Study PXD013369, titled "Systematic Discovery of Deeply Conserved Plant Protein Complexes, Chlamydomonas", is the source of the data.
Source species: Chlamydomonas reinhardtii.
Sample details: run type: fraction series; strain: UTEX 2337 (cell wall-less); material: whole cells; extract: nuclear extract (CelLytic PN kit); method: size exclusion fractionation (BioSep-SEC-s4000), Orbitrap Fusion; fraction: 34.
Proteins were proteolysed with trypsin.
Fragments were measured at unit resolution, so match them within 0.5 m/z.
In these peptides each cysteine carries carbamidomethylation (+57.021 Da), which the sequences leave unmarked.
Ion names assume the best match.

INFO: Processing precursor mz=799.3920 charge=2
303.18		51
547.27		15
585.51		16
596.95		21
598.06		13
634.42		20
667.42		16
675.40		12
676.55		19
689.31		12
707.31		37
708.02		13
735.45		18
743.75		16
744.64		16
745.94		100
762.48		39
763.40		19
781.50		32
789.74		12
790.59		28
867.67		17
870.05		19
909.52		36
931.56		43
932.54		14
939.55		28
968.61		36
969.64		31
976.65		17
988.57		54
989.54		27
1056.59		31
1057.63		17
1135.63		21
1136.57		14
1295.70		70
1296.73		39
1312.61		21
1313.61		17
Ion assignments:
| m/z | ion |
|---|---|
| 303.18 | y2 +QR |
| 547.27 | y4 +ED |
| 675.40 | y5 +K |
| 762.48 | y6 +S |
| 909.52 | y7 +F |
| 1056.59 | y8 +F |
| 585.51 | y9 2+ +L |
| 707.31 | y11 2+ +ED |
| 689.31 | b6 |
| 1295.70 | b11 |
| 790.59 | parent-H2O 2+ |
| 763.40 | y6 13C |
| 1057.63 | y8 13C |
| 1296.73 | b11 13C |
Possible sequences:
1. AIEDLFFSKEDQR (confidence 99%)
Modifications: none
Error: -5.6 ppm
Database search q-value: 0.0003
Protein's organism: Chlamydomonas reinhardtii
Neutral mass: 1596.769 Da
Residues whose order the peaks leave open: A1-I2, E3-D4, E10-D11, Q12-R13